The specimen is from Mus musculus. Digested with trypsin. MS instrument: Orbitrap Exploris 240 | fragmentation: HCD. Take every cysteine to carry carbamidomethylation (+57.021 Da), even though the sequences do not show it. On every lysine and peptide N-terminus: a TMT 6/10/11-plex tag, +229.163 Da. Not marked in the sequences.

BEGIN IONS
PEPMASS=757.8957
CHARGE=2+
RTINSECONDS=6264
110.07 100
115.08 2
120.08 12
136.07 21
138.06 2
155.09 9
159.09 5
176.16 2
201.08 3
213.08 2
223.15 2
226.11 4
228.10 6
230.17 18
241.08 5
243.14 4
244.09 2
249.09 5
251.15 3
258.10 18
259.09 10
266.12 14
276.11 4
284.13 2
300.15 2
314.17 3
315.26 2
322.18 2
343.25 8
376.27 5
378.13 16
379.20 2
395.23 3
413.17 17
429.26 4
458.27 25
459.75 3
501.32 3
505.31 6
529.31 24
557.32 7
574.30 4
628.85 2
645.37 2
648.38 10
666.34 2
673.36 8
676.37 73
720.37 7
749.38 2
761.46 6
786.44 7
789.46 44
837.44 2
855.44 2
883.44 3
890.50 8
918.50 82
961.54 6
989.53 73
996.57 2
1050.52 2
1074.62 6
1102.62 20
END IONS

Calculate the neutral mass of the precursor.
With 1.00728 as the proton mass, (m/z − 1.00728) × 2 = 1513.777 Da.

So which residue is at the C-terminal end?
It is glutamate (E).

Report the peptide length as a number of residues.
The peptide has 11 residues.

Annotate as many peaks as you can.
110.07 immonium H
120.08 immonium F
201.08 int. EA
223.15 int. LH-28
230.17 intact tag
251.15 int. LH
258.10 y2-18
259.09 y2-17
266.12 int. HQ
276.11 y2
314.17 int. IEA
315.26 a1
322.18 int. ALH
343.25 b1
379.20 int. LHQ
413.17 y3
458.27 b2
501.32 a3
529.31 b3
648.38 a4
676.37 b4
749.38 p-17^2
761.46 a5
789.46 b5
890.50 a6
918.50 b6
961.54 a7
989.53 b7
1074.62 a8
1102.62 b8

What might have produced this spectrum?
LDAFIEALHQE, almost certain, 99%

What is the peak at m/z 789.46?
That's b5 at m/z 789.46, in other words the first 5 residues (LDAFI), charge 1+.

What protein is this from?
Dynamin-like GTPase OPA1, mitochondrial (Opa1, P58281), residues 949 to 959; the same sequence is also encoded elsewhere (other genes: 1).

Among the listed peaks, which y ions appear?
y2 and y3.

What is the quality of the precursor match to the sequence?
Computed m/z 757.9063, giving -13.9 ppm error.